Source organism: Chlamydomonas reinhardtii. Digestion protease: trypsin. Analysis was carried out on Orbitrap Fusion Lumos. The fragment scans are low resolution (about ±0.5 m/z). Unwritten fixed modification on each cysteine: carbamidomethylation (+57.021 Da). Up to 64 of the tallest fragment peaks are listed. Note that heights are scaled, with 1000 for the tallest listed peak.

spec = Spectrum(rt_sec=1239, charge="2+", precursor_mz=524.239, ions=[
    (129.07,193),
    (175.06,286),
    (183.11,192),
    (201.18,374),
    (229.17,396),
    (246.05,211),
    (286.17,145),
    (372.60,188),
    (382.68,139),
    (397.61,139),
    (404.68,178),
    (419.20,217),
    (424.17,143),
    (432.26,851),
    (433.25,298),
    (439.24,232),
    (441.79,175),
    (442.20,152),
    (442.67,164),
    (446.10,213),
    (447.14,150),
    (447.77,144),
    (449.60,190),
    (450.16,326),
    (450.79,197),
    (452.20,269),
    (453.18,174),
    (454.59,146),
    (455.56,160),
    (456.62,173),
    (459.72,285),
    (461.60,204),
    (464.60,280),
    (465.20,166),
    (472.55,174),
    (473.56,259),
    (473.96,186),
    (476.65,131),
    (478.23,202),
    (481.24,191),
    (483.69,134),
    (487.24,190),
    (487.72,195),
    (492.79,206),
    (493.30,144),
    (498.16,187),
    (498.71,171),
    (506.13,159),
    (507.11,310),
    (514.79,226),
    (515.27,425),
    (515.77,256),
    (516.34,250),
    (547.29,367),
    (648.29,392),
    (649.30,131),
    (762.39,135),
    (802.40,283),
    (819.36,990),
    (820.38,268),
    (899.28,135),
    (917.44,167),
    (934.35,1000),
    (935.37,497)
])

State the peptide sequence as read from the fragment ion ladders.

The precursor is at m/z 524.239, its charge is 2+, and its neutral mass is 1046.463 Da.

The y-ion series, read from the C-terminus, with a start of 19.018 (water plus a proton):
y1 175.06: +156.04 = R
y2 246.05: +70.99 = A
y ion 432.26: +186.21 = tentatively W, or A + D, or E + G, or S + V, order unknown
y ion 547.29: +115.03 = D
y ion 648.29: +101.00 = T
y ion 762.39: +114.10 = N
y ion 819.36: +56.97 = G
y ion 934.35: +114.99 = D
From the last y ion to the whole peptide (MH+): 113.12 = L/I

The b-ion series, read from the N-terminus, with a start of 1.007 (one proton):
b2 229.17: +228.16 = tentatively D + L/I, or E + V, or M + P, or N + N, order unknown
b3 286.17: +57.00 = G

That gives LDGNTD[186.21 Da]AR; these steps do not settle the rest. L = Leu or Ile.

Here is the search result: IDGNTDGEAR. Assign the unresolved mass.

186.21: GE, 186.064 by calculation
Calculated mass 1046.463 Da; observed 1046.463 Da.

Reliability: almost certain, 99%
Matched peaks: 175.06: y1; 201.18: a2; 229.17: b2; 246.05: y2; 286.17: b3; 432.26: y4; 433.25: y4 isotope; 515.27: prec-H2O^2; 547.29: y5; 648.29: y6; 649.30: y6 isotope; 762.39: y7; 802.40: b8 or y8-NH3; 819.36: y8; 820.38: y8 isotope; 934.35: y9; 935.37: y9 isotope